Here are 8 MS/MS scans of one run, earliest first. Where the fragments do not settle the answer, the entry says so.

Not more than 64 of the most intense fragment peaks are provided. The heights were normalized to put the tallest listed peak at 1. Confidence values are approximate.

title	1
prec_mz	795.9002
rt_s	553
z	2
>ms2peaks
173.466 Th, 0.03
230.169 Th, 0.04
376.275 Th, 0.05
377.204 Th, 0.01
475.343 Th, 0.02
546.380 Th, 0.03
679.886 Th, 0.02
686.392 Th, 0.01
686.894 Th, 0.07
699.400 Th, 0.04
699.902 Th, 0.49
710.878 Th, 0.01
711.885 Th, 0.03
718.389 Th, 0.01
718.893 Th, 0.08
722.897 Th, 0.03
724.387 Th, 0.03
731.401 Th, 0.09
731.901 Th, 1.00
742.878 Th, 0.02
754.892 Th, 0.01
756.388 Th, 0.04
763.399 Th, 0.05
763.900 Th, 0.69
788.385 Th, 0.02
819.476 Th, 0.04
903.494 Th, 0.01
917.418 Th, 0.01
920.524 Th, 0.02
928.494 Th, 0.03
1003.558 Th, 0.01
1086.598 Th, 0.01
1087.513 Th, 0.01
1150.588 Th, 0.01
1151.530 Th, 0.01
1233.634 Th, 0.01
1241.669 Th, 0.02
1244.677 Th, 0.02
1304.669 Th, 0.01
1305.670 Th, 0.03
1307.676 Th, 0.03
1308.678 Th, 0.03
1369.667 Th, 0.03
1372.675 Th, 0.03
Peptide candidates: {"(tmt)-M(diox)MM(ox)TSGEAVK(tmt)": "very weak", "(tmt)-M(diox)M(ox)MTSGEAVK(tmt)": "very weak", "(tmt)-MM(diox)M(ox)TSGEAVK(tmt)": "very weak"}
Measured neutral mass: 1589.786 Da
Ion assignments, assuming the first: 763.900 (prec-CH4SO++), 376.275 (y1), 819.476 (y6), 230.169 (whole tag), 546.380 (y3), 920.524 (y7), 475.343 (y2), 1003.558 (y8-CH4SO), 1151.530 (b9-CH4SO), 903.494 (y7-NH3)

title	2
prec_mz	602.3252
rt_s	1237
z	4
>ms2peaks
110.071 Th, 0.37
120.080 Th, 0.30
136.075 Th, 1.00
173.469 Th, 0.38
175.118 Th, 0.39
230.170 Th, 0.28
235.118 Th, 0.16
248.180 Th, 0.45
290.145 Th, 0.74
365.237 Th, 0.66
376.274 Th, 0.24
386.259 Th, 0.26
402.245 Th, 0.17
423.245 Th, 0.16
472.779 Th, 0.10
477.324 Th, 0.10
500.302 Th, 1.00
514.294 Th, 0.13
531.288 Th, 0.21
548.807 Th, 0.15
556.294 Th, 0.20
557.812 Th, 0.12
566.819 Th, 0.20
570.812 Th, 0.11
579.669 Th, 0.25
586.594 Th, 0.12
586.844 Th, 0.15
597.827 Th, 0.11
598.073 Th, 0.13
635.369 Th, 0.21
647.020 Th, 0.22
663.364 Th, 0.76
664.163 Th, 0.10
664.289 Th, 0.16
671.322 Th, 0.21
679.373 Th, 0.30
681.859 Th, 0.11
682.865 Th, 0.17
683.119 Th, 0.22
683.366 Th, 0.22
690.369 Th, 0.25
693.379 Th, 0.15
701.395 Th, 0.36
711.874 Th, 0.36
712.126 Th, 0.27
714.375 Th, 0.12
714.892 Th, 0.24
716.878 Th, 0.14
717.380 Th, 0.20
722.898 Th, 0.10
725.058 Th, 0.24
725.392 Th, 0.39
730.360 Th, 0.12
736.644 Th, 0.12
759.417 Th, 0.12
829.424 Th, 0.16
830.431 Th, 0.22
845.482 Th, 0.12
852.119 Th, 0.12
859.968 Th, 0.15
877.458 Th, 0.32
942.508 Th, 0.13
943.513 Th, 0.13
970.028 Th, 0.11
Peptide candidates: {"(tmt)-HLVHEVTSPQAFEGLEVAGR isolated at M+1": "very strong"}
Theoretical neutral mass: 2404.2702 Da
Intensity explained: 25%
Backbone bonds with an ion: 11 of 19
Measured neutral mass: 2405.272 Da (M+1 peak)
Residues whose order the peaks leave open: H1-E5, T7-S8, P9-Q10, G14-L15, V17-A18
Ion assignments: 725.392 (b18+++), 175.118 (y1), 110.071 (imm H), 701.395 (y7), 120.080 (imm F), 679.373 (b10++), 230.170 (whole tag), 714.892 (b11++), 830.431 (y8), 531.288 (y5), 566.819 (b8++), 402.245 (y4), 423.245 (b5++), 514.294 (b7-H2O++), 557.812 (b8-H2O++), 845.482 (b5), 472.779 (b6++)

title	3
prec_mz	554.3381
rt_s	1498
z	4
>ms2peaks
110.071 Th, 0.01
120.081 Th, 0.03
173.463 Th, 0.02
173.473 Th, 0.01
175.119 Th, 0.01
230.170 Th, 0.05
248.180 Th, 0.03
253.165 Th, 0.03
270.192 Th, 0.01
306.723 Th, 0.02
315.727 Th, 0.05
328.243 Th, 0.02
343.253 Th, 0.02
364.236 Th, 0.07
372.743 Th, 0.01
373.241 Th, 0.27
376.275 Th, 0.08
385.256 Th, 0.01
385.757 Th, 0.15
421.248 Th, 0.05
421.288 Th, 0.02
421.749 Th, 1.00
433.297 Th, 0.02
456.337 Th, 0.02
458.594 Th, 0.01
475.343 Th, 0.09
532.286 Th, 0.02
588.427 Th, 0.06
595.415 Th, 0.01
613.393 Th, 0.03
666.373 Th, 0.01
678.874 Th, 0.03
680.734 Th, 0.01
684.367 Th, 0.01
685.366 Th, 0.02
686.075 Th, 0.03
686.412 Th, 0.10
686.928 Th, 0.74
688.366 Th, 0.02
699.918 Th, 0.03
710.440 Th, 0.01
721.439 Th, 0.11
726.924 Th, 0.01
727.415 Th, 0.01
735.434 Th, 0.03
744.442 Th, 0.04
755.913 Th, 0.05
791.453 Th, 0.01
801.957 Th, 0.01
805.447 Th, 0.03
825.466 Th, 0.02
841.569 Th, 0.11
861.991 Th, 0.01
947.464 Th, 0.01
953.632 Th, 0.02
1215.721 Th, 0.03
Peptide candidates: {"(tmt)-IIRDN(deam)FDLRPGVIVK(tmt)": "very strong"}
Theoretical neutral mass: 2213.3302 Da
Intensity explained: 70%
Backbone bonds with an ion: 10 of 14
Measured neutral mass: 2213.323 Da
Residues whose order the peaks leave open: D7-R9, P10-V12
Ion assignments: 421.749 (b5++), 686.928 (y10++), 841.569 (y6), 475.343 (y2), 376.275 (y1), 364.236 (b4++), 588.427 (y3), 230.170 (whole tag), 755.913 (b11-NH3++), 744.442 (y11++), 805.447 (b12-NH3++), 613.393 (y9++), 678.874 (b9-NH3++), 735.434 (y11-H2O++), 120.081 (imm F), 532.286 (int(FDLR)), 421.288 (y6++), 343.253 (b1), 456.337 (b2), 825.466 (b5-NH3), 306.723 (b3++), 270.192 (int(IR)), 458.594 (b9+++), 710.440 (b4-NH3), 801.957 (y12++), 861.991 (b13-NH3++), 595.415 (b3-NH3)

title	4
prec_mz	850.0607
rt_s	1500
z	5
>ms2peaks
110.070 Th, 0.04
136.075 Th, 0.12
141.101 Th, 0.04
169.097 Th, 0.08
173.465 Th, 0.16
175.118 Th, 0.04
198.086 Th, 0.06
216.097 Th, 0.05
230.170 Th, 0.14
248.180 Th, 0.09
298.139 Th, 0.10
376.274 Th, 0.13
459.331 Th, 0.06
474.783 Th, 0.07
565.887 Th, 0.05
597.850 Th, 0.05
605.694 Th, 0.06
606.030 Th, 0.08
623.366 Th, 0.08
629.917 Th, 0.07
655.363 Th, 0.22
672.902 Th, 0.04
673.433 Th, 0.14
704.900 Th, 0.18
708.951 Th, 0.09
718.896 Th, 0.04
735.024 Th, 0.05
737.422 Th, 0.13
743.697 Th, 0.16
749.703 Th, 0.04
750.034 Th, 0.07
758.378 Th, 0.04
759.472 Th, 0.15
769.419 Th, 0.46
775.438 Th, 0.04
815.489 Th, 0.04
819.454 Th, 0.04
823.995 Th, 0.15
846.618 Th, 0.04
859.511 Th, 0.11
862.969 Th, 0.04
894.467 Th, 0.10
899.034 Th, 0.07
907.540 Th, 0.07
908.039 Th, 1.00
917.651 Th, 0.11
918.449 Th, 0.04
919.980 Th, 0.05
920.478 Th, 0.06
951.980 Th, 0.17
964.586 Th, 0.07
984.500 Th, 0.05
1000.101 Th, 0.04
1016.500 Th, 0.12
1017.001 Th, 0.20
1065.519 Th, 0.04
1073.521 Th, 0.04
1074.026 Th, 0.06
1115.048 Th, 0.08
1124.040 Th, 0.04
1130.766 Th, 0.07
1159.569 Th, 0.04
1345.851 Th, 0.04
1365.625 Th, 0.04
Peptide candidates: {"(tmt)-M(ox)K(tmt)VDFVDVEYSDENTALPAETASQNVALK(tmt)K(tmt) isolated at M+1": "very strong"}
Theoretical neutral mass: 4244.2698 Da
Intensity explained: 77%
Backbone bonds with an ion: 22 of 29
Measured neutral mass: 4245.267 Da (M+1 peak)
Residues whose order the peaks leave open: M1-D4, F5-V6, Y10-S11, N25-V26, L28-K29
Ion assignments: 908.039 (y13++), 769.419 (b9++), 655.363 (b7++), 1017.001 (b13++ isotope), 704.900 (b8++), 951.980 (b12++), 823.995 (y11++), 759.472 (y10++), 230.170 (whole tag), 673.433 (y8++), 376.274 (y1), 1016.500 (b13++), 136.075 (imm Y), 859.511 (y12++), 917.651 (y4), 298.139 (int(PAE)), 894.467 (b11++), 708.951 (y9++), 169.097 (int(PA)), 606.030 (y13+++ isotope), 1115.048 (b15-H2O++), 899.034 (y13-H2O++), 1130.766 (y6), 474.783 (b4++), 629.917 (y7++), 964.586 (y14++), 198.086 (int(NT-H2O)), 605.694 (y13+++), 1074.026 (b14++ isotope), 459.331 (y4++), 565.887 (y6++), 597.850 (b6++), 216.097 (int(NT)), 1345.851 (y8), 1124.040 (b15++), 846.618 (y3), 815.489 (y11-NH3++), 1000.101 (y15++), 141.101 (int(PA-CO)), 1073.521 (b14++), 1159.569 (b16++)

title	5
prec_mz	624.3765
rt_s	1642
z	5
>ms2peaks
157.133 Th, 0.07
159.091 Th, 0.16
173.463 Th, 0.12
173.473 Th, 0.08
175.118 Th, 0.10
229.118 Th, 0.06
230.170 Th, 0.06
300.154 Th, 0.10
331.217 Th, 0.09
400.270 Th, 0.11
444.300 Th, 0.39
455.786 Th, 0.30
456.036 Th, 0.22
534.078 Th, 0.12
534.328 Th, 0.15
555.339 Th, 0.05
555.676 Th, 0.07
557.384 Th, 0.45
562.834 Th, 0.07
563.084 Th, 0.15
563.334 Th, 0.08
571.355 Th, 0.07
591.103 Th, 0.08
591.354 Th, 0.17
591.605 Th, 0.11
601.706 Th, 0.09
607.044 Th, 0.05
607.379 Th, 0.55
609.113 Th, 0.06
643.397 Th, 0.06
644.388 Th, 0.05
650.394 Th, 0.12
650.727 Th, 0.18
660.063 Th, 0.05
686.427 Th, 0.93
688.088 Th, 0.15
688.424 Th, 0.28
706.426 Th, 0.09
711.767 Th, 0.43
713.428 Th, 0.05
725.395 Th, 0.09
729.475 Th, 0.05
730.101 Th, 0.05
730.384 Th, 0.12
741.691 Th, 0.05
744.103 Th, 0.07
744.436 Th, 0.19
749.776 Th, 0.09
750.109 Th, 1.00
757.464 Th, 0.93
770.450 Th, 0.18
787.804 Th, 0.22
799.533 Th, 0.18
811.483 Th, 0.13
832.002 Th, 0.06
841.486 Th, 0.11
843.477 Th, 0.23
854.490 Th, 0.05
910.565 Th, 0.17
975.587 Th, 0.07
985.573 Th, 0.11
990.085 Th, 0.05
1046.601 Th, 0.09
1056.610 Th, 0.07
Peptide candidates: unassigned
Measured neutral mass: 3116.846 Da

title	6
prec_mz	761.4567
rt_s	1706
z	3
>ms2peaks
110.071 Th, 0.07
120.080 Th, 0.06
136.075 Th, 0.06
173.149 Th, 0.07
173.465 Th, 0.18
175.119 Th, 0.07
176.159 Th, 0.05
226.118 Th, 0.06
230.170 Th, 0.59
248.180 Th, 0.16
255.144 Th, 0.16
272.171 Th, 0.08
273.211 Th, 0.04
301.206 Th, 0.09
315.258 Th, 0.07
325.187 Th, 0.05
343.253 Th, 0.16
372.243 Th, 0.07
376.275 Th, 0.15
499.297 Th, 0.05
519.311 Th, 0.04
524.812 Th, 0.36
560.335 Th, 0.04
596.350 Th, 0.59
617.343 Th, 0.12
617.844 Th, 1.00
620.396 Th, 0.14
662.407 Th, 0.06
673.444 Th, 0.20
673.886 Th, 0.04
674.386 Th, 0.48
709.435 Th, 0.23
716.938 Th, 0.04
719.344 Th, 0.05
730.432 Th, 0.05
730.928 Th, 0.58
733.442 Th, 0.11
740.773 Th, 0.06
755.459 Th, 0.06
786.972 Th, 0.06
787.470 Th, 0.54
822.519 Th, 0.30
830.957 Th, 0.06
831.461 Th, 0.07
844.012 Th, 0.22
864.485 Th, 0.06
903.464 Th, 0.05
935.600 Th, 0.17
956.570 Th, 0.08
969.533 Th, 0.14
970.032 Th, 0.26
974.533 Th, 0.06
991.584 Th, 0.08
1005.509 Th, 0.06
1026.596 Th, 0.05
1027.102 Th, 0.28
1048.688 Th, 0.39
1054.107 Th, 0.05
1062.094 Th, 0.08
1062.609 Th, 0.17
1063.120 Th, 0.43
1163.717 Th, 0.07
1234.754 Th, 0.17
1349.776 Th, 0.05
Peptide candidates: {"(tmt)-AAFK(tmt)D(cam)ADIIIIPAGVPR": "moderate"}
Measured neutral mass: 2281.348 Da
Ion assignments: 617.844 (b7++), 230.170 (whole tag), 596.350 (y6), 730.928 (b9++), 787.470 (b10++), 674.386 (b8++), 1048.688 (y10), 524.812 (b5++), 822.519 (y8), 709.435 (y7), 844.012 (b11++), 935.600 (y9), 1234.754 (y12), 255.144 (y2-NH3), 301.206 (b1), 991.584 (y16++), 272.171 (y2), 956.570 (b14++), 372.243 (b2), 1163.717 (y11), 175.119 (y1), 226.118 (int(PAG)), 755.459 (prec-H2O+++), 120.080 (imm F), 325.187 (int(PAGV)), 499.297 (y5), 519.311 (b3), 560.335 (b6++), 273.211 (a1)

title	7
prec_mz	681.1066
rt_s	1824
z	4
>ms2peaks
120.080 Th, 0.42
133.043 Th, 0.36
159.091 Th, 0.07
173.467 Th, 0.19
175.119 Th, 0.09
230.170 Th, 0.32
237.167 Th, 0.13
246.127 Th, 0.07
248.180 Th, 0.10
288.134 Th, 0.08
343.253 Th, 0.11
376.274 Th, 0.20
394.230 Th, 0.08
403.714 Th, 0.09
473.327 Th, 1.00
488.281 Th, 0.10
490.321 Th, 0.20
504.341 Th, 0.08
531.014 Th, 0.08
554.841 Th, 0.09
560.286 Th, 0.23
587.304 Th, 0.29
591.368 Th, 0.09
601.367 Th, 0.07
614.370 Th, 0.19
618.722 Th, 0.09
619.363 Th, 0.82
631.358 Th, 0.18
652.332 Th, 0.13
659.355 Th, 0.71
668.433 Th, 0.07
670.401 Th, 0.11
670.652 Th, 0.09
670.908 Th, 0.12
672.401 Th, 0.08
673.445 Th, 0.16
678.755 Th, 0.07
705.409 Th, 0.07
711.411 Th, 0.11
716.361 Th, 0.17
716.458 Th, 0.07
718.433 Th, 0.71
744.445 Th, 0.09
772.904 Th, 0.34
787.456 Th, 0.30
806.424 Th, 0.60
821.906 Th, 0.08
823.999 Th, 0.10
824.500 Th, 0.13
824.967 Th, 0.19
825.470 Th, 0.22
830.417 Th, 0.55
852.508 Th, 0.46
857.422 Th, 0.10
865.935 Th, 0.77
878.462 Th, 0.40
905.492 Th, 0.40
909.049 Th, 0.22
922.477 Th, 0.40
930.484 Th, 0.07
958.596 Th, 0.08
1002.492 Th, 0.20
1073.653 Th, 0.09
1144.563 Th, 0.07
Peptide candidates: {"(tmt)-IFEVC(cam)LADLQK(tmt)DEDH(cam)AFR": "moderate"}
Measured neutral mass: 2720.397 Da
Ion assignments: 619.363 (b3), 865.935 (y12++), 718.433 (b4), 830.417 (y11++), 120.080 (imm F), 878.462 (b5), 922.477 (y13++), 133.043 (imm C(cam)), 772.904 (y10++), 230.170 (whole tag), 587.304 (y4), 490.321 (b2), 1002.492 (y14++), 716.361 (y9++), 652.332 (y8++), 343.253 (b1), 857.422 (y12-NH3++), 591.368 (a3), 175.119 (y1), 821.906 (y11-NH3++)

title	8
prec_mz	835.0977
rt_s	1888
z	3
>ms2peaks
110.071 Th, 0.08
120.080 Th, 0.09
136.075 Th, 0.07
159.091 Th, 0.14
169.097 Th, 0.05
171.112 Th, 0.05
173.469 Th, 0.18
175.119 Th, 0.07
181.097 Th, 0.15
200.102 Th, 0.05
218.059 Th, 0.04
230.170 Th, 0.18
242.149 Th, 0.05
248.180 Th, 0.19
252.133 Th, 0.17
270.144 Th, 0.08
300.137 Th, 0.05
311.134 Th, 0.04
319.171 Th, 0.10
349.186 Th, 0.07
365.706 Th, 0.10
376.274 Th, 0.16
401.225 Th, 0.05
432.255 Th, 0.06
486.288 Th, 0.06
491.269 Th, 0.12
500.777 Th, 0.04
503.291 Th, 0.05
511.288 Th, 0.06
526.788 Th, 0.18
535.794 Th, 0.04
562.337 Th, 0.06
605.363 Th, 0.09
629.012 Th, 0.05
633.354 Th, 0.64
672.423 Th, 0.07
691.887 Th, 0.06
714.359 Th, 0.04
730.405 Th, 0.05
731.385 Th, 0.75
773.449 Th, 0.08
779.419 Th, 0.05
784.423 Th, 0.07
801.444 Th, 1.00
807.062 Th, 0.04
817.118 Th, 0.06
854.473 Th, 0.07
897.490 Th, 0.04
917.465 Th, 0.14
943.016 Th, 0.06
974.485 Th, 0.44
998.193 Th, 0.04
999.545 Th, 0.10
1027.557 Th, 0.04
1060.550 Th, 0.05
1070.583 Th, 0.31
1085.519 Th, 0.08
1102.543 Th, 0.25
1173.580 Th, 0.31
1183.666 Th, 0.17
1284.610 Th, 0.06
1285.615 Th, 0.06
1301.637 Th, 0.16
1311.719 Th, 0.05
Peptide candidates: {"(tmt)-AQGFPAP(ox)TAIQAQGWPMALSGR isolated at M+3": "moderate", "(tmt)-AQGFPAPTAIQAQGW(ox)PMALSGR isolated at M+3": "very weak"}
Measured neutral mass: 2502.271 Da (M+3 peak)
Ion assignments, assuming the first: 801.444 (b6), 731.385 (y7), 633.354 (b4), 974.485 (y9), 1173.580 (y11), 1102.543 (y10), 230.170 (whole tag), 1301.637 (y12), 159.091 (imm W), 917.465 (y8), 319.171 (y3), 605.363 (a4), 120.080 (imm F), 773.449 (a6), 1085.519 (y10-NH3), 784.423 (b6-NH3), 175.119 (y1), 1285.615 (y12-NH3 isotope), 486.288 (b3), 1284.610 (y12-NH3), 432.255 (y4), 503.291 (y5), 200.102 (int(QA)), 169.097 (int(PA)), 300.137 (int(PMA)), 730.405 (b5), 242.149 (int(IQ)), 714.359 (y7-NH3)

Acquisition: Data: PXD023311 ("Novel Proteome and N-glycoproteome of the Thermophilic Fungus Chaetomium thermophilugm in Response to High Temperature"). organism=Thermochaetoides thermophila. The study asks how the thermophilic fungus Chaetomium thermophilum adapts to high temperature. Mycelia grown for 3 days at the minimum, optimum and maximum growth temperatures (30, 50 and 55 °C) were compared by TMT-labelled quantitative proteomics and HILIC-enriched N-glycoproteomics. Sample conditions: strain: CGMCC 3.17990; material: mycelium; medium: CCM medium; time: 3 days growth; temperature: 30, 50 and 55 °C mixed in one TMT set; fraction: 17. Enzyme used for proteolysis: trypsin. The mass spectrometer used was Q Exactive Plus, with HCD as the fragmentation method.